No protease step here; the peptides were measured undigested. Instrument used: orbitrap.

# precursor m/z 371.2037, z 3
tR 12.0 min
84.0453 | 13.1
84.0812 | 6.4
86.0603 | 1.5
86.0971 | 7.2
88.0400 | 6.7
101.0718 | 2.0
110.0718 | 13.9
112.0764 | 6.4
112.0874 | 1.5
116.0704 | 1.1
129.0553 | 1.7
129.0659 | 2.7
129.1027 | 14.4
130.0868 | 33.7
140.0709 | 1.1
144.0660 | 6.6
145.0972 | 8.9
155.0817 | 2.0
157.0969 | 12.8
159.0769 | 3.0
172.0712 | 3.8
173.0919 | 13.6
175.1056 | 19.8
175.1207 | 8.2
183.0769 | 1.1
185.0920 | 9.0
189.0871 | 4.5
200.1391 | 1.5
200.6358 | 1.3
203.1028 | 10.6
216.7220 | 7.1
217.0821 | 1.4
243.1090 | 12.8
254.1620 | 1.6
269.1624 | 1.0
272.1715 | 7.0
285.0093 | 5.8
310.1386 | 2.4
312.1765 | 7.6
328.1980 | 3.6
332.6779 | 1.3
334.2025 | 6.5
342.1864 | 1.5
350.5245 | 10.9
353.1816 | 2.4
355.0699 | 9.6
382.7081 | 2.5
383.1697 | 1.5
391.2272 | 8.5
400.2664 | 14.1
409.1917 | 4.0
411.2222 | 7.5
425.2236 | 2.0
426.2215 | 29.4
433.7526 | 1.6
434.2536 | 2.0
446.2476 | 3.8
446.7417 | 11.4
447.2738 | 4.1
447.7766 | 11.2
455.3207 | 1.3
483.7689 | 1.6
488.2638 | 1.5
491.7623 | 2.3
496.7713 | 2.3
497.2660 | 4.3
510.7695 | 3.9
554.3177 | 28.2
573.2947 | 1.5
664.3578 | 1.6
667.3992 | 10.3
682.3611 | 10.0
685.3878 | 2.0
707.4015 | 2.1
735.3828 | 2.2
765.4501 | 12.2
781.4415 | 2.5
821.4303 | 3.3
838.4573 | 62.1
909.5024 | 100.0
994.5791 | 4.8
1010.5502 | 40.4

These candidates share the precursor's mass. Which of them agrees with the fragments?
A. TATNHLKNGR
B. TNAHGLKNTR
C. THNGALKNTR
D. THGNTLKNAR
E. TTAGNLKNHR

E, which is TTAGNLKNHR. b and y ions matched in the spectrum: 4 for A, 2 for B, 2 for C, 2 for D and 12 for E.

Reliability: 99%
Fragment ions:
* 84.0812 = immonium K-NH3
* 86.0971 = immonium L/I
* 101.0718 = int AG-CO
* 110.0718 = immonium H
* 112.0874 = immonium R-NH3
* 129.0659 = int AG
* 145.0972 = int TA-CO
* 155.0817 = int TA-H2O
* 172.0712 = int GN
* 173.0919 = int TA
* 175.1056 = a2
* 175.1207 = y1
* 185.0920 = b2-H2O
* 203.1028 = b2
* 243.1090 = int AGN
* 312.1765 = y2
* 334.2025 = y5 2+
* 382.7081 = y6-NH3 2+
* 391.2272 = y6 2+
* 409.1917 = y3-NH3
* 411.2222 = y7-NH3 2+
* 426.2215 = y3
* 446.7417 = y8-NH3 2+
* 496.7713 = y9-H2O 2+
* 497.2660 = y9-NH3 2+
* 554.3177 = y4
* 667.3992 = y5
* 781.4415 = y6
* 821.4303 = y7-NH3
* 838.4573 = y7
* 909.5024 = y8
* 1010.5502 = y9